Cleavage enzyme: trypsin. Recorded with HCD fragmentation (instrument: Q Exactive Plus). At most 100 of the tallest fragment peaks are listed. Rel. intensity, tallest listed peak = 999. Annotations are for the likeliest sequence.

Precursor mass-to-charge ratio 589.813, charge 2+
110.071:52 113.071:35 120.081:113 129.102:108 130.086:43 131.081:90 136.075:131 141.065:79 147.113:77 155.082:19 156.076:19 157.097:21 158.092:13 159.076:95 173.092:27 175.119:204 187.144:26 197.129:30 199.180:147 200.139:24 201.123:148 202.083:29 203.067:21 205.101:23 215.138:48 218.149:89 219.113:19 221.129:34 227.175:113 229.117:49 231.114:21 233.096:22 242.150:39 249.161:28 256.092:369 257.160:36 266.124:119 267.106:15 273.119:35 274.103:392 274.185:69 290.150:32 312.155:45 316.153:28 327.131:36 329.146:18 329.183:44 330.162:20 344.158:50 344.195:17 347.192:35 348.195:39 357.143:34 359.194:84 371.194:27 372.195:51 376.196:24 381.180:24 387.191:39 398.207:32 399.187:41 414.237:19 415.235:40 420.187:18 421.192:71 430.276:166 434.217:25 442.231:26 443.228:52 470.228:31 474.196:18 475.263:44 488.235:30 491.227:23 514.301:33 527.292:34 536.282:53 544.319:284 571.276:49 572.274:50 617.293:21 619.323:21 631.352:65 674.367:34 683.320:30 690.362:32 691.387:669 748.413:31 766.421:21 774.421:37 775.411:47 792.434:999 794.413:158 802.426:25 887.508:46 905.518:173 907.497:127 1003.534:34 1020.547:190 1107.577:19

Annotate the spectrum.
175.12 y1 +R, 274.19 y2 +V, 430.28 y4 +GV, 544.32 y5 +N, 691.39 y6 +F, 792.43 y7 +T, 905.52 y8 +L, 1020.55 y9 +D, 1107.58 y10 +S, 159.08 b2 +AS, 274.10 b3 +D, 387.19 b4 +L, 488.24 b5 +T, 158.09 y1-NH3, 257.16 y2-NH3, 527.29 y5-NH3, 674.37 y6-NH3, 774.42 y7-H2O, 775.41 y7-NH3, 887.51 y8-H2O, 141.07 b2-H2O, 256.09 b3-H2O, 470.23 b5-H2O, 617.29 b6-H2O, 131.08 a2, 359.19 a4, 129.10 int. GV-CO, 157.10 int. GV, 187.14 int. LT-CO, 197.13 int. LT-H2O, 201.12 int. DL-CO, 203.07 int. SD, 215.14 int. LT, 229.12 int. DL, 420.19 int. TFNG, 120.08 imm(F)

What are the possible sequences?
1. ASDLTFNGVVR | 0.99

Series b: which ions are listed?
b2, b3, b4 and b5.

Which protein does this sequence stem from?
Periplasmic linker protein, putative (VC_1756, Q9KR86), residues 55 to 65.